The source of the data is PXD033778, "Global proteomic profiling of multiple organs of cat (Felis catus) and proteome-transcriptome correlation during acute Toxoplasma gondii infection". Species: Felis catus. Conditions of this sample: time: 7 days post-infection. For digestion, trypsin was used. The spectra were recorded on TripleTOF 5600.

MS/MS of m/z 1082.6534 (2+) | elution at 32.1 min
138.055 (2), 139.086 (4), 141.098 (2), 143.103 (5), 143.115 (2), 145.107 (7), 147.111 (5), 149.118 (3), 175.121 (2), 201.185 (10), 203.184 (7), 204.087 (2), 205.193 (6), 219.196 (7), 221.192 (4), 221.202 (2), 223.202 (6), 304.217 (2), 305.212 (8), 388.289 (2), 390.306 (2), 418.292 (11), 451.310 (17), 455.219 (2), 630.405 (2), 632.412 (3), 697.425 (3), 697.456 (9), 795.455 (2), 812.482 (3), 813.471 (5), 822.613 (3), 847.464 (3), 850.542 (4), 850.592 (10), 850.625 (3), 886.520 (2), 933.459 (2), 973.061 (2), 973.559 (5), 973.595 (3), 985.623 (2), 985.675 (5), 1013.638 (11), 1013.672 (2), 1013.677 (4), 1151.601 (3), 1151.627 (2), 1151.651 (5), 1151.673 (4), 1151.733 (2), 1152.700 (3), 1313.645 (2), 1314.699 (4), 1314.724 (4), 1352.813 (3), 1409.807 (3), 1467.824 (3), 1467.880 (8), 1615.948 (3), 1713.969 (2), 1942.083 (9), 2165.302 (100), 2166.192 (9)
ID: (itraq8)-LK(itraq8)YPLEDFVK(itraq8)
Probability: 99%
Other candidates: none close
Modifications: an iTRAQ 8-plex tag on the N-terminus, an iTRAQ 8-plex tag on K2 and an iTRAQ 8-plex tag on K10
Chemical formula: C82[13C]21H166N21[15N]3O25
Calculated mass: 2163.3072 Da
Intensity explained: 24%
Cleavages seen: 6 of 9
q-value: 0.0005
From protein: 4-aminobutyrate aminotransferase, mitochondrial (ABAT, A0ABI7WPM3)
Location: 251-260
Precursor neutral mass: 2163.292 Da
Peaks accounted for:
| m/z | ion |
|---|---|
| 305.212 | intact tag |
| 390.306 | a1 |
| 418.292 | b1 |
| 451.310 | y1 |
| 697.456 | y3 |
| 795.455 | y4-NH3 |
| 812.482 | y4 |
| 822.613 | a2 |
| 850.592 | b2 |
| 985.675 | a3 |
| 1013.672 | b3 |
| 1151.651 | y7 |
| 1314.724 | y8 |
| 1352.813 | b6 |
| 1467.880 | b7 |